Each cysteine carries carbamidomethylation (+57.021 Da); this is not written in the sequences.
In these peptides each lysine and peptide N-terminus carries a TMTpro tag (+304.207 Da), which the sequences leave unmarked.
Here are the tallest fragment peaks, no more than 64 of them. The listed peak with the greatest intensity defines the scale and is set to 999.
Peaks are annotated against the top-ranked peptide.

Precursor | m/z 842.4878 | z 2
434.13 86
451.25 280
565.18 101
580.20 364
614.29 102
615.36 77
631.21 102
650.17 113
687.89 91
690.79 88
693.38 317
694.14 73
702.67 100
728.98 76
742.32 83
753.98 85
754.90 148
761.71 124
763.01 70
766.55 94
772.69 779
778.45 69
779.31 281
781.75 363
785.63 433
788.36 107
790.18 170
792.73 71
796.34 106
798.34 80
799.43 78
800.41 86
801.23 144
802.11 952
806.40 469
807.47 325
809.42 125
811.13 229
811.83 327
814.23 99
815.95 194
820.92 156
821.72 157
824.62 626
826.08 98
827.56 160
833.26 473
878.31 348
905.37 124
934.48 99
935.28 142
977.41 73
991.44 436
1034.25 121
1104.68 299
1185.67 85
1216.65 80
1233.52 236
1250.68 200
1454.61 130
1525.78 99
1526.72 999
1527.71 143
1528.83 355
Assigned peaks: 451.25 is y1 +K, 580.20 is y2 +E, 693.38 is y3 +I, 806.40 is y4 +I, 1250.68 is y8, 434.13 is b1 +E, 650.17 is b3 +SE, 779.31 is b4 +E, 878.31 is b5 +V, 991.44 is b6 +I, 1104.68 is b7 +I, 1233.52 is b8 +E, 1216.65 is b8-NH3, 833.26 is parent-H2O++
Best hit: ESEEVIIEK
Confidence: 99%
Other contenders: none
Calculated monoisotopic mass: 1682.9588 Da; Error: +1.4 ppm; Explained intensity: 29%; Bond coverage: 7 of 8; Protein: Xin actin-binding repeat-containing protein 2 (XIRP2, A4UGR9); Residues: 647-655; Organism: Homo sapiens; Order taken from the database: S2-E3

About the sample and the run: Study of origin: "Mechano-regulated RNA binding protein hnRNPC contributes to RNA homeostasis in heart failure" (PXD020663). Taxon: Homo sapiens. Digested with trypsin. Data were collected with CID fragmentation on Orbitrap Fusion Lumos. The fragment scans are low resolution (about ±0.5 m/z).